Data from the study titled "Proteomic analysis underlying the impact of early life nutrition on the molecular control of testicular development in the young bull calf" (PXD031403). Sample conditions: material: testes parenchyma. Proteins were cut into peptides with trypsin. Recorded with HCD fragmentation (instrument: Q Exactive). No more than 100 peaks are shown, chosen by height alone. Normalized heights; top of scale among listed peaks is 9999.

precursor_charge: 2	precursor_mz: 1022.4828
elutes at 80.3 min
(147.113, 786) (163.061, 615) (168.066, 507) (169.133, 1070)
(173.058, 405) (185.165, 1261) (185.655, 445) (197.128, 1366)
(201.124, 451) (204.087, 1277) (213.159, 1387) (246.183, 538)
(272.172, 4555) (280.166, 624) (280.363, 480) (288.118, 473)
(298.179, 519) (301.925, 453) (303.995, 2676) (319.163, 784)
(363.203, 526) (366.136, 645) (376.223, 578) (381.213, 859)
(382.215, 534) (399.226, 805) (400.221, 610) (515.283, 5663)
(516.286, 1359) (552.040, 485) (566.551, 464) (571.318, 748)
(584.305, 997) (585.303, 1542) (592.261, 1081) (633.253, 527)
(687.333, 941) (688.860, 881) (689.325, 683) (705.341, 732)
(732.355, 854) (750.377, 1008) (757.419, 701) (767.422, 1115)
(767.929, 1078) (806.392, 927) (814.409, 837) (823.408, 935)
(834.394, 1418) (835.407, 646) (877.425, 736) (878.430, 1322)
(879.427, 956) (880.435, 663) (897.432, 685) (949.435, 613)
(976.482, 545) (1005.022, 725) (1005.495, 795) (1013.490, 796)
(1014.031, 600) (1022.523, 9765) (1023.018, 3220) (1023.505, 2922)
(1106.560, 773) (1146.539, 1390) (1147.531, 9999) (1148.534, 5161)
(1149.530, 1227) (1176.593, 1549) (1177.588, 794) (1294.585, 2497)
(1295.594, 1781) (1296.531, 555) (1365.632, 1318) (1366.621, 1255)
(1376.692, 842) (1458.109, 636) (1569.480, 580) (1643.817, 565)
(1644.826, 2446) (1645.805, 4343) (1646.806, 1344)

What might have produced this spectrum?
VLYSSEAFPTN[+0.9840]FGDPEAAK - 0.98

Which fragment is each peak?
147.113 y1, 515.283 y5, 687.333 y7, 834.394 y8, 949.435 y9, 1147.531 y11, 1294.585 y12, 1365.632 y13, 213.159 b2, 376.223 b3, 750.377 b7, 897.432 b8, 201.124 y2-NH3, 400.221 y4-H2O, 732.355 b7-H2O, 976.482 b9-H2O, 185.165 a2, 1013.490 prec-H2O^2+, 288.118 SEA internal, 633.253 PTN[+0.9840]FGD internal, 516.286 y5 iso1, 1148.534 y11 iso1, 1149.530 y11 iso2, 1295.594 y12 iso1

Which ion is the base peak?
The ion at m/z 1147.531 is y11, corresponding to the last 11 residues (PTNFGDPEAAK), charge 1+.

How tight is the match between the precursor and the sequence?
The expected m/z is 1022.4809, making the error +1.8 ppm.